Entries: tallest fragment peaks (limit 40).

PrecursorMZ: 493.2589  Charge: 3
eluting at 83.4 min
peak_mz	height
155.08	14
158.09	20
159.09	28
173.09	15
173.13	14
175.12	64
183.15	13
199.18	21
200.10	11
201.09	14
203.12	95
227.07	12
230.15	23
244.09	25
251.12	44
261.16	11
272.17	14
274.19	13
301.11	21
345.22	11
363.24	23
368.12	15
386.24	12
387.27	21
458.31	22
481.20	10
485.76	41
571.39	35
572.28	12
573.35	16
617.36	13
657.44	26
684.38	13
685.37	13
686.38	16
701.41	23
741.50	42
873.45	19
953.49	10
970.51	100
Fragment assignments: 175.12 y1 +R, 274.19 y2 +V, 387.27 y3 +L, 573.35 y4 +W, 701.41 y5 +Q, 873.45 y7 +GD, 970.51 y8 +P, 485.76 y8(2+), 684.38 y5-17, 953.49 y8-17, 251.12 a2, 155.08 PG internal, 230.15 TK internal, 244.09 DQ internal, 301.11 GDQ internal, 159.09 W immonium
Assignment: FMTKPGDQWLVR
Est. probability: 99%
Molecular formula: C68H104N18O17S
Monoisotopic mass: 1476.7548 Da
Intensity explained: 49%
Bonds covered: 7 of 11
Protein: Mechanosensitive ion channel family protein (SPO0557, Q5LVY7)
Species: Ruegeria pomeroyi
Measured neutral mass: 1476.755 Da

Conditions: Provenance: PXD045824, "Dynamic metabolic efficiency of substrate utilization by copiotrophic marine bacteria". Organisms in this study: Alteromonas macleodii and Ruegeria pomeroyi DSS-3. Enzyme used for proteolysis: trypsin. Mass spectrometer used: Orbitrap Fusion.